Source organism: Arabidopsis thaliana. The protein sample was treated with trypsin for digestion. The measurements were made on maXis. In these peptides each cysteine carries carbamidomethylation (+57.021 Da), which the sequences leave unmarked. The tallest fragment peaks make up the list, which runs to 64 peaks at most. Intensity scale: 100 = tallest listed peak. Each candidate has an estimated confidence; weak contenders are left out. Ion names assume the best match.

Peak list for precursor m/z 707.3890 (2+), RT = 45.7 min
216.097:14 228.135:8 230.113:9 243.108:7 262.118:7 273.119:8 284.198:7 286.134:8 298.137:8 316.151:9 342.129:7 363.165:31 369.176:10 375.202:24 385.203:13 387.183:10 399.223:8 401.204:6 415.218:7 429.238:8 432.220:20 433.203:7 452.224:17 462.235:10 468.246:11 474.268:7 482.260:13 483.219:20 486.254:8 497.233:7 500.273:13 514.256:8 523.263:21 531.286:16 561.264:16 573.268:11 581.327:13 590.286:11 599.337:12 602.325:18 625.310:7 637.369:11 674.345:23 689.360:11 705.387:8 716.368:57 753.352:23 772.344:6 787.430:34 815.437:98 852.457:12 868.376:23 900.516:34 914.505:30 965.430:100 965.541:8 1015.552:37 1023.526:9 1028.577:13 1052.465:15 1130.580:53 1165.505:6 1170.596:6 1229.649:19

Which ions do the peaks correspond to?
375.202 = y3+; 432.220 = y4+; 531.286 = y5+; 602.325 = y6+; 716.368 = y7+; 815.437 = y8+; 914.505 = y9+; 1015.552 = y10+; 1130.580 = y11+; 1229.649 = y12+; 284.198 = b3+; 399.223 = b4+; 500.273 = b5+; 599.337 = b6+; 514.256 = y5-NH3+; 482.260 = b5-H2O+; 581.327 = b6-H2O+; 228.135 = AVG internal; 298.137 = VDT-H2O internal; 316.151 = VDT internal; 415.218 = VDTV internal

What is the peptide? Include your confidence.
{"IAVDTVVNAVGAER": "99%"}
Another precursor seems to contribute: SQFVQVFNNSPDETAYNR, 3+, precursor 706.00. Ions: 216.097 = b2+; 363.165 = b3+; 452.224 = y3+; 462.235 = b4+; 523.263 = y4+; 689.360 = b6+; 753.352 = y6+; 868.376 = y7+; 965.430 = y8+; 1052.465 = y9+